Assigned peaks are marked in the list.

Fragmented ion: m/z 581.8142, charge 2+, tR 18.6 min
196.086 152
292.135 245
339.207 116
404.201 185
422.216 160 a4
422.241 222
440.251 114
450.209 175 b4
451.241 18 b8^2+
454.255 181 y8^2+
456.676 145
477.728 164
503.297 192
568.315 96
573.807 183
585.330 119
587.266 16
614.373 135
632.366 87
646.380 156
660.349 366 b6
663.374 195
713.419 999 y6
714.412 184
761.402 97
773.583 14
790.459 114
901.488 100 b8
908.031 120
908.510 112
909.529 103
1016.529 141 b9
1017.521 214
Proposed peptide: (fo)-NIGHPIIQDK (moderate)
Precursor neutral mass: 1161.614 Da

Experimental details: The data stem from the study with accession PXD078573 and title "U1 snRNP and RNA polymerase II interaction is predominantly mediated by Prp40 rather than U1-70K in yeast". Sample origin: Saccharomyces cerevisiae. The sample: material: purified pol II–Prp40 FF4-6 complex; extract: size-exclusion enriched crosslinked peptides. Cleavage enzyme: trypsin. Data were collected on timsTOF SCP.